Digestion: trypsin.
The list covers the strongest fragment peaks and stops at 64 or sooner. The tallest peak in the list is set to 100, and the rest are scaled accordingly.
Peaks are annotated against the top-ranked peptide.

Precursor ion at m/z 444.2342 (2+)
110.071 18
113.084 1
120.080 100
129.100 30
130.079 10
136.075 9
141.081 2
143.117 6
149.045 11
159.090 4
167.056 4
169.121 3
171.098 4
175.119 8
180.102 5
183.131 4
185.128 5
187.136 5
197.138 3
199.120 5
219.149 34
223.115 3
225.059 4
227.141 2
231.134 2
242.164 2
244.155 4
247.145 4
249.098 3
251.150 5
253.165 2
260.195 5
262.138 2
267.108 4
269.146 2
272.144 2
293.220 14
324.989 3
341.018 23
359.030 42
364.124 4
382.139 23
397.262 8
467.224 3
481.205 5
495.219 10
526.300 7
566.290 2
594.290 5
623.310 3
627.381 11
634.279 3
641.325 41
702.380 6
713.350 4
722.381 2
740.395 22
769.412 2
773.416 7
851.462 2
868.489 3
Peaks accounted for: 260.195 = y2 +LK, 397.262 = y3 +H, 526.300 = y4 +E, 641.325 = y5 +D, 740.395 = y6 +V, 247.145 = b2 +FV, 623.310 = y5-H2O, 722.381 = y6-H2O, 219.149 = a2, 249.098 = EH-H2O internal, 251.150 = HL internal, 267.108 = EH internal, 364.124 = DEH-H2O internal, 382.139 = DEH internal, 481.205 = VDEH internal, 495.219 = DEHL internal, 110.071 = H immonium, 120.080 = F immonium
Call: FVDEHLK (confidence 98%)
Mods: none
Chemical formula: C41H62N10O12
Monoisotopic mass: 886.4549 Da
Error: -1.1 ppm
Backbone bonds with an ion: 5 of 6
Precursor neutral mass: 886.454 Da